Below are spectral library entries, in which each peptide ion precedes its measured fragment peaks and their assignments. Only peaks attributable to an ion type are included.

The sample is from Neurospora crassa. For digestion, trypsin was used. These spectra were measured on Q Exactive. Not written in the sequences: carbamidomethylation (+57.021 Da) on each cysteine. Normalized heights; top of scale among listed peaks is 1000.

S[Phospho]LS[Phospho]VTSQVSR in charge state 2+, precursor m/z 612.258
175.119 (rel. 685) = y1
183.113 (rel. 343) = b2-98
253.095 (rel. 243) = a2
262.151 (rel. 346) = y2
350.110 (rel. 601) = b3-98
361.220 (rel. 267) = y3
423.229 (rel. 266) = y8-98^2
576.311 (rel. 485) = y5
659.350 (rel. 228) = y6-18
677.359 (rel. 1000) = y6
776.432 (rel. 543) = y7
845.452 (rel. 492) = y8-98
Confidence: 98%